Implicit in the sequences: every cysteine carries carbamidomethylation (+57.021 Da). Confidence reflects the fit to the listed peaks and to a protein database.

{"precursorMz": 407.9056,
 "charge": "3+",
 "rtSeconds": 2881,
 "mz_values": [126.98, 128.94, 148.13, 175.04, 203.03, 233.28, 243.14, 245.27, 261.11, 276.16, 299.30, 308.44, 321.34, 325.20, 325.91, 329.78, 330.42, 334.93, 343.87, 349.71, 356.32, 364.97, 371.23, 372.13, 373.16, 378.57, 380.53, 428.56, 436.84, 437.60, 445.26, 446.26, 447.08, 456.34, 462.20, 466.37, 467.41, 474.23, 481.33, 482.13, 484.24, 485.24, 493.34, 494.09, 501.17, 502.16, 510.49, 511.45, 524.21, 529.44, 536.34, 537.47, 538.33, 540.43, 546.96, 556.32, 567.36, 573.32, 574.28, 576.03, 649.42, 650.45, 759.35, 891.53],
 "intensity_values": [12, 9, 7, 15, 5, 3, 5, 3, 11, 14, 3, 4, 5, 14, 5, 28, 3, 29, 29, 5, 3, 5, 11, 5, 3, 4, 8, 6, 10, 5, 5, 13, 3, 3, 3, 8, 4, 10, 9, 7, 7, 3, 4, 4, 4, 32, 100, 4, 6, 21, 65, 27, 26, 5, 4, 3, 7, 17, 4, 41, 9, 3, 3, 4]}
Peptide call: AMKNKIFKIE
Probability correct: 0.99
Error: -0.1 ppm; Explained intensity: 53%; Cleavages seen: 8 of 9; Organism: Schizosaccharomyces pombe; Order taken from the database: F7-K8
Annotated peaks: 148.13: y1, 175.04: a2, 203.03: b2, 243.14: y2-H2O, 261.11: y2, 325.20: y5^2+, 343.87: b6^2+, 371.23: y3-H2O, 445.26: b4, 446.26: y7^2+, 481.33: b8^2+, 510.49: y8^2+, 536.34: y4, 537.47: y4 13C, 573.32: b5, 574.28: b5 13C, 576.03: y9^2+, 649.42: y5, 650.45: y5 13C, 891.53: y7

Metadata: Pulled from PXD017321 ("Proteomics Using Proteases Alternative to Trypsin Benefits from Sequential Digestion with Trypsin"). Species sampled: Schizosaccharomyces pombe OY26. Conditions of this sample: strain: oy26; material: whole cell lysate; extract: in-gel digest with GluC. The proteins had been digested by Glu-C. Fragment spectra were generated by CID and measured on LTQ Orbitrap Elite. Low-resolution MS/MS; allow 0.5 m/z on fragment masses.